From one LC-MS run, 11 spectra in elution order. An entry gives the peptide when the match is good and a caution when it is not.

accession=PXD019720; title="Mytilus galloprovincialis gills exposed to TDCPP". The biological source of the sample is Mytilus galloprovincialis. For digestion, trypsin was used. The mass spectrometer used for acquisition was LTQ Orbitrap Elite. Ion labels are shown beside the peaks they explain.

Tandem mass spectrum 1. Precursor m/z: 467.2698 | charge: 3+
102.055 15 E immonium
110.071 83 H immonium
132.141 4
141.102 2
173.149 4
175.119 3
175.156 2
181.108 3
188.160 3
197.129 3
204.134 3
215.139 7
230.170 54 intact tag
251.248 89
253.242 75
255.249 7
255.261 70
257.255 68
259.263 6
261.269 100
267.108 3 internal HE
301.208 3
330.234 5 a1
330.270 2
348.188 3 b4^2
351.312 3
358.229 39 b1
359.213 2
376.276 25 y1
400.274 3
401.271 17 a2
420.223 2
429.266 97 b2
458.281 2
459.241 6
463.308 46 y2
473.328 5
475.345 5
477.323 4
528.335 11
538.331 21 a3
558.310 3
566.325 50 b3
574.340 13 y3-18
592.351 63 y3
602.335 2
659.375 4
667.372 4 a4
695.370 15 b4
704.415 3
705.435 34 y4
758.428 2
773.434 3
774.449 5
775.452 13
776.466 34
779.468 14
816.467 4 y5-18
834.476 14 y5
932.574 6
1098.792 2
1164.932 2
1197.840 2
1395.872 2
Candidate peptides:
- (+229.16)-QAHEIESK(+229.16) [0.99]
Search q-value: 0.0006

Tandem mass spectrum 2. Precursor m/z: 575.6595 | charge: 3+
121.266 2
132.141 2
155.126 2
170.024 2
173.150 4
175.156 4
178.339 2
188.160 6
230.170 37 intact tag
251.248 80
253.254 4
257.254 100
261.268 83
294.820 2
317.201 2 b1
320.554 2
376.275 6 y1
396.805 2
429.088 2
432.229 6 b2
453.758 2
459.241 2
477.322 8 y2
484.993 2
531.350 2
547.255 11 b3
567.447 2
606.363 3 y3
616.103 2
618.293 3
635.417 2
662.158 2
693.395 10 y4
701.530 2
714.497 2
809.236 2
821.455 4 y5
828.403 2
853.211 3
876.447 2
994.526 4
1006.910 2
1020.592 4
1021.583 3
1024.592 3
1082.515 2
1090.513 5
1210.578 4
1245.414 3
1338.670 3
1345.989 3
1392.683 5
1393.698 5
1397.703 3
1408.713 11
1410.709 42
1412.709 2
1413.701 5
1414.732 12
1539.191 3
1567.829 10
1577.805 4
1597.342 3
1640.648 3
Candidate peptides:
- (+229.16)-SDDK(+229.16)QSETK(+229.16) [0.90]
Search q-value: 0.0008

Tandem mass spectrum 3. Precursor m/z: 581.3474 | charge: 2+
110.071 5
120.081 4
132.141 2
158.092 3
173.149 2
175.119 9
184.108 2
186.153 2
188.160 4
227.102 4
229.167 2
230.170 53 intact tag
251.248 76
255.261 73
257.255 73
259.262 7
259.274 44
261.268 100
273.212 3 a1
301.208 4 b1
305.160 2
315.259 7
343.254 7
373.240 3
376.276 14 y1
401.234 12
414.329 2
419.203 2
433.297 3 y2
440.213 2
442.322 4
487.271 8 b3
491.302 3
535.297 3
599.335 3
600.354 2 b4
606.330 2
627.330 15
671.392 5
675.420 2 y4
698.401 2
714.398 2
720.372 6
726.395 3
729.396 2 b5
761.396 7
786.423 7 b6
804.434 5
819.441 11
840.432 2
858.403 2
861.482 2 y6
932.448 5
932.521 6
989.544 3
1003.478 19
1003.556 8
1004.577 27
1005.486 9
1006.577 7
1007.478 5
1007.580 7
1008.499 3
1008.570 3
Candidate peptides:
- (+229.16)-AADIEGK(+229.16) [0.90]
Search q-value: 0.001
Probable second peptide in the scan: (+229.16)-GNPEVNFR, 2+, precursor 581.31. Ions: y1 175.119, b2 401.234, y4 535.297, b4 627.330, b5 726.395, y6 761.396

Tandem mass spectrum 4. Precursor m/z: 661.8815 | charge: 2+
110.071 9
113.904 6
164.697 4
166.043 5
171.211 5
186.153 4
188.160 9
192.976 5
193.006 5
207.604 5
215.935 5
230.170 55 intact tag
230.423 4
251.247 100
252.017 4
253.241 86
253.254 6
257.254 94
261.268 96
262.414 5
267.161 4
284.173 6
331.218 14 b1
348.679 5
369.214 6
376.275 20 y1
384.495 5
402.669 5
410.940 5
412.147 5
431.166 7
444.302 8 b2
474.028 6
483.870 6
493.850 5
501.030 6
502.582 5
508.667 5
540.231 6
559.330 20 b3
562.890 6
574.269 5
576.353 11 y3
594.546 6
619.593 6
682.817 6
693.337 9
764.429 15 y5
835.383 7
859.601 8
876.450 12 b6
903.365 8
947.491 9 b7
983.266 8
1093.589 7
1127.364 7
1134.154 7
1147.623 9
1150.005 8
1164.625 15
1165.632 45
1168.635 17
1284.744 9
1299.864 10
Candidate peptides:
- (+229.16)-TLDTSEAK(+229.16) [0.70]

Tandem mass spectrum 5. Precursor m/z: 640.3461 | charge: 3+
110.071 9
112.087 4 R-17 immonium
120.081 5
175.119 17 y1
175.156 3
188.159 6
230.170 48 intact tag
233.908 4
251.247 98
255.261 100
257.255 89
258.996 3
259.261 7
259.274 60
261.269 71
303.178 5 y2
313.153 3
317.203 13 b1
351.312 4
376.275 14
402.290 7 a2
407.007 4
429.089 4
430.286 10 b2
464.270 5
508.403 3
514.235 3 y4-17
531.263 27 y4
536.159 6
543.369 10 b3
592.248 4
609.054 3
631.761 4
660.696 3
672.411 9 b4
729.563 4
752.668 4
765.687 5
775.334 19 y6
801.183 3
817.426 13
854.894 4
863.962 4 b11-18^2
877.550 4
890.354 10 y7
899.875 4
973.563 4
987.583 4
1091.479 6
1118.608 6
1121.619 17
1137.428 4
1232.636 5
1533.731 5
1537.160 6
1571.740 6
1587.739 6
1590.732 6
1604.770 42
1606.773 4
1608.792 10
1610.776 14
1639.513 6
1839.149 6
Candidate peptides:
- (+229.16)-SLLEK(+229.16)DEDNNQR [0.99]
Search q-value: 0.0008

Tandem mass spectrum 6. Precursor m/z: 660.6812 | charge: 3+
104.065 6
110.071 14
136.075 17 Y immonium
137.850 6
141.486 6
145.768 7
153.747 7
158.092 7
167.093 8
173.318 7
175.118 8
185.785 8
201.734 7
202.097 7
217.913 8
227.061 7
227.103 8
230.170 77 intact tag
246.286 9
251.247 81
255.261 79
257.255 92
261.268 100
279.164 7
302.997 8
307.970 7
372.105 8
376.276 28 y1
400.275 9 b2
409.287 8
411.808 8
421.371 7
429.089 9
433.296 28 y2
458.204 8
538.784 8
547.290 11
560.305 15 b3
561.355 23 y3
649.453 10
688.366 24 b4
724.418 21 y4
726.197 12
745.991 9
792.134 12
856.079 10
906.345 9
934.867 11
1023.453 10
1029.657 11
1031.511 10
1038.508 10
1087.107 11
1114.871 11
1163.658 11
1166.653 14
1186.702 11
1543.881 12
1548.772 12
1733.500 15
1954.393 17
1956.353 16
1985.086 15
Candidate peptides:
- (+229.16)-VAC(+57.02)QIDNPEYQGK(+229.16) [0.95]
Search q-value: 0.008

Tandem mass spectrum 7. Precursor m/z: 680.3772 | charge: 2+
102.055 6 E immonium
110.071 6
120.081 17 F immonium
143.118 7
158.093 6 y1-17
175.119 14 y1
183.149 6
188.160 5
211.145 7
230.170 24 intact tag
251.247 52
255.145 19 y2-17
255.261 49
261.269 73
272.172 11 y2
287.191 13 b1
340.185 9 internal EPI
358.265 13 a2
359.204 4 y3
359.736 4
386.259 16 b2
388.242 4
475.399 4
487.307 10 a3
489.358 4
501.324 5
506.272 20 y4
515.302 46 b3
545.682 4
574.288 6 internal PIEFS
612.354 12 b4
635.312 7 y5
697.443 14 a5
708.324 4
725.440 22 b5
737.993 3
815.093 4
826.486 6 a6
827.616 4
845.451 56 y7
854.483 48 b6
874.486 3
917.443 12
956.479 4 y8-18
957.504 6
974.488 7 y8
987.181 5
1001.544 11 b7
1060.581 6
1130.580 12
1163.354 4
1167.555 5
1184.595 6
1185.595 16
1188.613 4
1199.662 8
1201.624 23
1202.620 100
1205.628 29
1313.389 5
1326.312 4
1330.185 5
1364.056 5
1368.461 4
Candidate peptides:
- (+229.16)-GVEPIEFSPR [0.99]
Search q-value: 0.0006

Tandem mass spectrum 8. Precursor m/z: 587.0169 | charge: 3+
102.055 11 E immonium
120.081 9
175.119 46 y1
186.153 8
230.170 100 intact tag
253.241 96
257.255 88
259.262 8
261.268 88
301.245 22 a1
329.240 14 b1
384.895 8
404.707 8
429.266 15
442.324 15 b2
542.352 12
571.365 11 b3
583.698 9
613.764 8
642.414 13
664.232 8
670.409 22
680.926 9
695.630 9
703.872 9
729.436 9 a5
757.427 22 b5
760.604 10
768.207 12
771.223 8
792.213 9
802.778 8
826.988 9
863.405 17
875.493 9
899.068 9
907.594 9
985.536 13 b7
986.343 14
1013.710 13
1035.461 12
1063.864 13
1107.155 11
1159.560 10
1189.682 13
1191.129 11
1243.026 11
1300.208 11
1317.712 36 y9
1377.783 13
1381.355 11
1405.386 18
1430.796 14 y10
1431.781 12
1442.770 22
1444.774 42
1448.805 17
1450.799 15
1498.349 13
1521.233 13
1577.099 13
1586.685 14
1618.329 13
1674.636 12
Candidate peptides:
- (+229.16)-VLEGEVEK(+229.16)LER [0.98]
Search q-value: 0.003

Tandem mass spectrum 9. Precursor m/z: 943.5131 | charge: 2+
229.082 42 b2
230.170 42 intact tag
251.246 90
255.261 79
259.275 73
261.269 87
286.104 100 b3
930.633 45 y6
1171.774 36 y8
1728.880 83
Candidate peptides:
- (+42.01)-ADGANEDLQTAILK(+229.16)R [0.90]
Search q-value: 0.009

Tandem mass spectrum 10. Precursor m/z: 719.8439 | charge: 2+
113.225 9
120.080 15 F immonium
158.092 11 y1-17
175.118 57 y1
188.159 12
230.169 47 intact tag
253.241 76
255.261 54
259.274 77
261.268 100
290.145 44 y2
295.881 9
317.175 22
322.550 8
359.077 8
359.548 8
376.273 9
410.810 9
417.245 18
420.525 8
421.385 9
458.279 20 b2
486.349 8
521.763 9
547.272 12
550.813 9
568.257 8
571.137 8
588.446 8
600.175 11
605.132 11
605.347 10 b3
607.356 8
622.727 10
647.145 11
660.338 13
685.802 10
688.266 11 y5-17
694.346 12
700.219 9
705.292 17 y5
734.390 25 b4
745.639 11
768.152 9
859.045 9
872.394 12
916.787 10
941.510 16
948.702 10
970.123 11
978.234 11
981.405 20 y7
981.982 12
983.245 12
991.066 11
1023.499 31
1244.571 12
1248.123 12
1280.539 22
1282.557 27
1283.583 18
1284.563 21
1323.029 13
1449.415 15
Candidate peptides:
- (+229.16)-LDFEWNDDR [0.70]

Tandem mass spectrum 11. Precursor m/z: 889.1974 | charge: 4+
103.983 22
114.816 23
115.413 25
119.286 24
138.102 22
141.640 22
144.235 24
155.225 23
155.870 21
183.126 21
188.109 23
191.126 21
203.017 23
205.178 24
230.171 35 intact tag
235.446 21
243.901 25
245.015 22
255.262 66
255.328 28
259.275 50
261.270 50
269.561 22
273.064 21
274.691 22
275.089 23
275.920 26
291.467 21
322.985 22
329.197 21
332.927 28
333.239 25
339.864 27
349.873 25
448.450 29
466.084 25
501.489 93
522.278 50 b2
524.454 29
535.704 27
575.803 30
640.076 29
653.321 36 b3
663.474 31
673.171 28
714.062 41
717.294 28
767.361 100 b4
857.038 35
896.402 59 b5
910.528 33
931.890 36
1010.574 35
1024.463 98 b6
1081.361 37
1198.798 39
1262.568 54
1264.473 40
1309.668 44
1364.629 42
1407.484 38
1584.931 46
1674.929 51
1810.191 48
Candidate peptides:
- (+229.16)-YEMNEQVEGLQMENEK(+229.16)LQAANTELQR [0.60]